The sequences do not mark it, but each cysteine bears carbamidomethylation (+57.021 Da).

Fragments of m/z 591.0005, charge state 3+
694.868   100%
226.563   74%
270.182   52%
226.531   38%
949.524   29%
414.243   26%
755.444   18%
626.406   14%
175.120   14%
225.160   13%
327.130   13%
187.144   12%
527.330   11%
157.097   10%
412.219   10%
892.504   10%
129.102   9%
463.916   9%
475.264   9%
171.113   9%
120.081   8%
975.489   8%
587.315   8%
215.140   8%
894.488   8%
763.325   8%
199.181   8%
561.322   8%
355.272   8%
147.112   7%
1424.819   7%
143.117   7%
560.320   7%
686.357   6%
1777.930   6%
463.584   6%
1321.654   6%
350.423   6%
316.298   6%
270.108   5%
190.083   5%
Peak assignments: y14(2+) at 694.868, b3 at 270.182, y9 at 949.524, y4 at 414.243, y7 at 755.444, y6 at 626.406, y1 at 175.120, internal PGDG at 327.130, y5 at 527.330, b2 at 157.097, y8 at 892.504, a2 at 129.102, y9(2+) at 475.264, internal GL at 171.113, internal GL-CO at 143.117, y11(2+) at 560.320, y14-NH3(2+) at 686.357, internal PGD at 270.108
Top hit: VGLIPGDGIGHEVIPAAR
Reliability: 99%
Mods: none | Molecular formula: C79H131N23O23 | Calculated mass: 1769.9788 Da | Precursor mass error: +0.5 ppm | Intensity explained: 56% | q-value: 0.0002 | Observed mass: 1769.980 Da

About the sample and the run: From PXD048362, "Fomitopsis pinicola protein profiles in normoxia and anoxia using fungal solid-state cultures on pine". The sample derives from Fomitopsis pinicola. Protease: trypsin. The instrument in this experiment was Orbitrap Exploris 480.